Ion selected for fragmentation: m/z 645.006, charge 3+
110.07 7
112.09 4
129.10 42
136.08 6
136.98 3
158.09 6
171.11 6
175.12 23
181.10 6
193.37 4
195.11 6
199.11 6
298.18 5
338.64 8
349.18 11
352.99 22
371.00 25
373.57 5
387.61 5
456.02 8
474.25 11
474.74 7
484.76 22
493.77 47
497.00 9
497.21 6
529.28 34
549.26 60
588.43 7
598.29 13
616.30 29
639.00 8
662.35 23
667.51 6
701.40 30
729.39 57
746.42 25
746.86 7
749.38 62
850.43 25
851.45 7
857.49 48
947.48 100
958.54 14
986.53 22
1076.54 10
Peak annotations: y1+ (175.12), y3+ (349.18), y5+ (549.26), y6+ (662.35), y7+ (749.38), y8+ (850.43), y9+ (947.48), y9++ (474.25), b5+ (529.28), b6+ (616.30), b7+ (729.39), b8+ (857.49), b9+ (986.53), b9++ (493.77), y1-NH3+ (158.09), b6-H2O+ (598.29), b9-H2O++ (484.76), a7+ (701.40), a9+ (958.54), precursor-H2O+++ (639.00), internal PT-CO (171.11), internal PT-H2O (181.10), internal PT (199.11), imm(R-NH3) (112.09)
Proposed sequence: LSRGDSLKEPTSIAESSR, probability 0.99
Modifications: none
Molecular formula: C79H137N25O31
Calculated mass: 1931.9912 Da
Backbone bonds with an ion: 11 of 17
Protein match: Palmitoyltransferase ZDHHC5 (ZDHHC5, Q9C0B5)
Observed mass: 1931.996 Da
Stretches of unproven order: L1-D5, A14-E15

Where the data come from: The sample was sourced from Homo sapiens. The digestion used trypsin. Fragmentation was done with HCD.